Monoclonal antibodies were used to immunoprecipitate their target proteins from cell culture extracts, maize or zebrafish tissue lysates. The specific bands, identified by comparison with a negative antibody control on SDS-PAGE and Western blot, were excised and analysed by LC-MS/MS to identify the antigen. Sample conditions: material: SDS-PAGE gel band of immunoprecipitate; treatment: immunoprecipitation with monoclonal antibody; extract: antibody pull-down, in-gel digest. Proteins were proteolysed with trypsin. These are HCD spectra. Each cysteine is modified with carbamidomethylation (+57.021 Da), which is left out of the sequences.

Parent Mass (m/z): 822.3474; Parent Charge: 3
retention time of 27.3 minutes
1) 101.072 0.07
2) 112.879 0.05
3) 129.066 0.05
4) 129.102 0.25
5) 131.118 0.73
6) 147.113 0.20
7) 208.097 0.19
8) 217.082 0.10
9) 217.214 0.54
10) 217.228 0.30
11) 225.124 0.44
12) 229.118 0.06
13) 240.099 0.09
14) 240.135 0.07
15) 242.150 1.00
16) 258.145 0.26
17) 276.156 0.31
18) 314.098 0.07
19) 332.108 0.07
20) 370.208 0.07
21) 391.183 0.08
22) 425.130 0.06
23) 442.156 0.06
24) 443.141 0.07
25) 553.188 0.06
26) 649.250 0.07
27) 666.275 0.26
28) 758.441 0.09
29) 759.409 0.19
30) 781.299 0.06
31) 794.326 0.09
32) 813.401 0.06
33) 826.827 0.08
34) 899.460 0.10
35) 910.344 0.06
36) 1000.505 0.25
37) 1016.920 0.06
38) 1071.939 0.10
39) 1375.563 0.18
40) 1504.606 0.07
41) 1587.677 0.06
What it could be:
1. LQQDSEIM[Oxidation]ESSYKEDQM[Oxidation]DEK | near certain, 99%
PTMs: oxidation on M8 and oxidation on M17 | Formula: C99H157N25O44S2 | Theoretical neutral mass: 2464.0258 Da | Error: -2.2 ppm | Matched intensity: 52% | Backbone bonds with an ion: 10 of 19 | From protein: GPI-anchor transamidase (PIGK, Q92643) | Protein's organism: Homo sapiens | Neutral mass: 2464.020 Da
Fragment annotation:
- b2, 242.15
- b2-NH3, 225.12
- y2, 276.16
- y5, 666.28
- y2-H2O, 258.15
- y1-H2O, 129.10
- y1, 147.11
- y11, 1375.56
- SE internal, 217.08
- y3, 391.18
- imm. Q, 101.07
- DSE internal, 332.11
- y12, 1504.61
- b3, 370.21
- DSE-H2O internal, 314.10
- y5-NH3, 649.25
- y6, 781.30
- y7, 910.34